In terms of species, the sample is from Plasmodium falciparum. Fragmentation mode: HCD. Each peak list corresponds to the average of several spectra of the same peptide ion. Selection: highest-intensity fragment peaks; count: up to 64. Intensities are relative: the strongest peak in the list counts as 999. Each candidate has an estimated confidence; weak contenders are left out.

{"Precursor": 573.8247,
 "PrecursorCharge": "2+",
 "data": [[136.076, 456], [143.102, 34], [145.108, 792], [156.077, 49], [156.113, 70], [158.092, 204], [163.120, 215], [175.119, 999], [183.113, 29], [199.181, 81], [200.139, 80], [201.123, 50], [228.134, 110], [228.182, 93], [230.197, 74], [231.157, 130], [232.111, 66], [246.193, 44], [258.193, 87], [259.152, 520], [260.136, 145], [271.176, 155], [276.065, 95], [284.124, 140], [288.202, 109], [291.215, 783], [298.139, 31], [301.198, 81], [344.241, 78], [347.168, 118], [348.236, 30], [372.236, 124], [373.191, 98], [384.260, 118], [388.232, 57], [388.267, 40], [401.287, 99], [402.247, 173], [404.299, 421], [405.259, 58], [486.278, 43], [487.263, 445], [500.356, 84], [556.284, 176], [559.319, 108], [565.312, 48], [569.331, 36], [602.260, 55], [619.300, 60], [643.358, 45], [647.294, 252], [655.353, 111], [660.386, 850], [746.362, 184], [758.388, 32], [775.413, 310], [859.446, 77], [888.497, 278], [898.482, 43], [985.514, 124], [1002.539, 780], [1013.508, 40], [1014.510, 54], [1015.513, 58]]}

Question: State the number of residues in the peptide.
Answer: It contains 8 residues.

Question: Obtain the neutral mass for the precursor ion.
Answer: The value is 1145.635 Da, the product of (m/z − 1.00728) and 2.

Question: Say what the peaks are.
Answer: 145.108: tag ion; 158.092: y1-17; 175.119: y1; 231.157: a1; 259.152: b1; 271.176: y2-17; 276.065: int DC[Carbamidomethyl]; 288.202: y2; 344.241: a2; 372.236: b2; 373.191: int C[Carbamidomethyl]VL; 384.260: y3-17; 401.287: y3; 486.278: int C[Carbamidomethyl]VLL; 487.263: b3; 500.356: y4; 565.312: parent-17^2+; 619.300: a4; 643.358: y5-17; 647.294: b4; 660.386: y5; 746.362: b5; 758.388: y6-17; 775.413: y6; 859.446: b6; 888.497: y7

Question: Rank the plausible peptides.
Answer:
1) [iTRAQ4plex]-NIDC[Carbamidomethyl]VLLR (prob. 99%)